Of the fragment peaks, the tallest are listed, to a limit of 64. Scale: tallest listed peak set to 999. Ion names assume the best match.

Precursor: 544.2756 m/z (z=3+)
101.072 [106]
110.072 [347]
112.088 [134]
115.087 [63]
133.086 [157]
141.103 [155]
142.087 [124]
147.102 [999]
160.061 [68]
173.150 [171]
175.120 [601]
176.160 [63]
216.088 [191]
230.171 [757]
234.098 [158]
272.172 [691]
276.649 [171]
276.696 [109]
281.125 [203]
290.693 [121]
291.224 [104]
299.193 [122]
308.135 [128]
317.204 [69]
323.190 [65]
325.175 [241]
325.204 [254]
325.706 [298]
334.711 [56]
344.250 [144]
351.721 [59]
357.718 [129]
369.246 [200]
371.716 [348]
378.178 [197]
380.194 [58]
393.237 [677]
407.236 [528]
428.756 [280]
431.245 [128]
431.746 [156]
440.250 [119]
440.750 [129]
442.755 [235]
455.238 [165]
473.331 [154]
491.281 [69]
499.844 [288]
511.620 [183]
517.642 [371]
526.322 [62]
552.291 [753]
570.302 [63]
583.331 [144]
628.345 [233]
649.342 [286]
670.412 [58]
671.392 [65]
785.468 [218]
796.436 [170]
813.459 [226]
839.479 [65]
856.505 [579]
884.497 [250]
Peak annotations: 175.12 = y1 +R, 272.17 = y2 +P, 323.19 = b4++, 371.72 = b5++ +P, 813.46 = b6 +A, 407.24 = b6++, 884.50 = b7 +A, 442.76 = b7++, 491.28 = b8++ +P, 455.24 = y5-H3PO4, 552.29 = y6-H3PO4, 276.65 = y6-H3PO4++, 649.34 = y7-H3PO4, 325.18 = y7-H3PO4++, 628.35 = b4-NH3, 796.44 = b6-NH3, 785.47 = a6, 856.51 = a7, 511.62 = prec-H3PO4+++, 112.09 = immonium R-NH3, 230.17 = cleaved tag
Candidate sequences:
- [TMT6plex]-RMAGPAAPPGGS[Phospho]PR (0.99)
Calculated mass: 1629.8014 Da
Precursor error: +2.2 ppm
Matched intensity: 48%
Source protein: Voltage-dependent P/Q-type calcium channel subunit alpha-1A (Cacna1a, P97445)
Taxon: Mus musculus

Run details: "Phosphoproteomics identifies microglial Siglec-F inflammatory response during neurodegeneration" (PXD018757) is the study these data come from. Species sampled: Mus musculus. Protein digestion was performed with trypsin. The fragments were produced by HCD.